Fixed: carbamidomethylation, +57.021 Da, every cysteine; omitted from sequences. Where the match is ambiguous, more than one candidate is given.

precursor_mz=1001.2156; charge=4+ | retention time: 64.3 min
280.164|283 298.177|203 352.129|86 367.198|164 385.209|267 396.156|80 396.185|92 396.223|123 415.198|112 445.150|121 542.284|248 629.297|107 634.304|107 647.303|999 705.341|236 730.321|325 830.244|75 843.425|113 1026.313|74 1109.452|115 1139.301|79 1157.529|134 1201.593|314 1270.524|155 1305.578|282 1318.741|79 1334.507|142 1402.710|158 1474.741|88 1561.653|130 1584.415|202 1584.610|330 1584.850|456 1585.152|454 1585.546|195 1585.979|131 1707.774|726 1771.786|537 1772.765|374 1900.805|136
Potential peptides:
  CSSQPGLTYDPVPSLSPITTEPINLDDDM[+15.9949]HAEQTEK	90%
Mods: oxidation on M29
Formula: C169H265N43O65S2
Calculated mass: 4000.8194 Da
Error: +3.5 ppm
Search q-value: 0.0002
Peak assignments: PGLTYD internal (647.30) | y15-CH4SO (1707.77) | y15 (1771.79) | b7 (730.32) | PSL-H2O internal (280.16) | b12 (1305.58) | PSLS internal (385.21) | PITTE internal (542.28) | y6 (705.34) | PSL internal (298.18) | y11-CH4SO (1270.52) | y11 (1334.51) | y16 (1900.81) | y13 (1561.65) | QPGL internal (396.22) | b4-H2O (445.15) | b10 (1109.45) | y5 (634.30)

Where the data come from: The specimen is from Schistosoma mansoni. Sample details: material: esophageal fragment; time: adult, 45 days after mouse infection. The protease here was trypsin.